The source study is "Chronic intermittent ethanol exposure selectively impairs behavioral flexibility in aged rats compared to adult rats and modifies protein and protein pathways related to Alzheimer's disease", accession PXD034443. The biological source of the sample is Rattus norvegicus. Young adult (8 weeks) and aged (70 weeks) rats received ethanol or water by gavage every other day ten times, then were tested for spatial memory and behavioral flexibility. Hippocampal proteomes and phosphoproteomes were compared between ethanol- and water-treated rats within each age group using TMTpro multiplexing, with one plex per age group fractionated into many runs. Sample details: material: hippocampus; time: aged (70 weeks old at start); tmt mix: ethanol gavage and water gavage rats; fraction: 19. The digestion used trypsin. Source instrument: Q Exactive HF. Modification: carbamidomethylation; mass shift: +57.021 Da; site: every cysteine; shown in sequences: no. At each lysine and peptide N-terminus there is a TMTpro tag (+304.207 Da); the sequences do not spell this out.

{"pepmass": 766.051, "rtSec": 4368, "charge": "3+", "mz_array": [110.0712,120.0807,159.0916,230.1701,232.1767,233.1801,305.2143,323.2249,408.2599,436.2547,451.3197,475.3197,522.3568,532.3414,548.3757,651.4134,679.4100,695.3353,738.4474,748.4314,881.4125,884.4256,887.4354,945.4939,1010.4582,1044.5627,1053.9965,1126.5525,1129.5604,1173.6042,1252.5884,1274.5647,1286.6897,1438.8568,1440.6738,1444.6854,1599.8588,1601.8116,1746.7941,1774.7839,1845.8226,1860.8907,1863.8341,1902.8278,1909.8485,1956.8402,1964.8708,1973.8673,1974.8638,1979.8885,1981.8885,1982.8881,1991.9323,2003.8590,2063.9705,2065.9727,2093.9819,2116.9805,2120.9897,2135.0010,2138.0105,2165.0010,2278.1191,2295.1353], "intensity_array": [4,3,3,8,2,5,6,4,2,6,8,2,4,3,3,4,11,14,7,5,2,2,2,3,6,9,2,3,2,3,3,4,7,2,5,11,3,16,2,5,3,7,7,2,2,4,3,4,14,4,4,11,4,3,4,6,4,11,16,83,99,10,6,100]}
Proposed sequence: unidentified